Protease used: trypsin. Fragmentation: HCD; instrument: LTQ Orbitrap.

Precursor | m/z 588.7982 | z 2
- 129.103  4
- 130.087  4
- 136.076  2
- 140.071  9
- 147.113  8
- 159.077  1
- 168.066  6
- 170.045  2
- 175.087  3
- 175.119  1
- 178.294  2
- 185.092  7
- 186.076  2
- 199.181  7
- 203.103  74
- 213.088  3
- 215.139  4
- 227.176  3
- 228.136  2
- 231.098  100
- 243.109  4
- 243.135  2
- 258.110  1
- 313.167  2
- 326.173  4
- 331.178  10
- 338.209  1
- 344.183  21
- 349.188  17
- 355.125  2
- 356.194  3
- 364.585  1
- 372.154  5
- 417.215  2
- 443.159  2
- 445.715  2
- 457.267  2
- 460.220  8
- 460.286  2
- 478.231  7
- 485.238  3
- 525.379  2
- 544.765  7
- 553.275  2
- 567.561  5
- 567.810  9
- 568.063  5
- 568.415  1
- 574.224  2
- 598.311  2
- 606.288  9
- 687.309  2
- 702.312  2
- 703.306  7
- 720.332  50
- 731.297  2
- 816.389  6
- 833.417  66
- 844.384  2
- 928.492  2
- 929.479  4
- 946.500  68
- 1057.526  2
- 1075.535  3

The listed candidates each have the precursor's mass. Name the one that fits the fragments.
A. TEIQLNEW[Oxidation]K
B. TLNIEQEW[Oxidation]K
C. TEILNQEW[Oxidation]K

Selected: C, TEILNQEW[Oxidation]K.

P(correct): 0.90
Explained peaks: 129.10 is y1-H2O, 130.09 is y1-NH3, 147.11 is y1, 199.18 is int. IL-CO, 203.10 is a2, 213.09 is b2-H2O, 215.14 is int. EI-CO, 227.18 is int. IL, 228.14 is int. LN, 231.10 is b2, 243.11 is int. NQ, 243.14 is int. EI, 258.11 is int. QE, 326.17 is b3-H2O, 331.18 is y2-H2O, 344.18 is b3, 349.19 is y2, 356.19 is int. LNQ, 372.15 is int. NQE, 417.22 is y6 2+, 457.27 is b4, 460.22 is y3-H2O, 478.23 is y3, 485.24 is int. LNQE, 574.22 is int. NQEW[Oxidation], 606.29 is y4, 703.31 is y5-NH3, 720.33 is y5, 816.39 is y6-NH3, 833.42 is y6, 928.49 is y7-H2O, 929.48 is y7-NH3, 946.50 is y7, 1057.53 is y8-H2O, 1075.54 is y8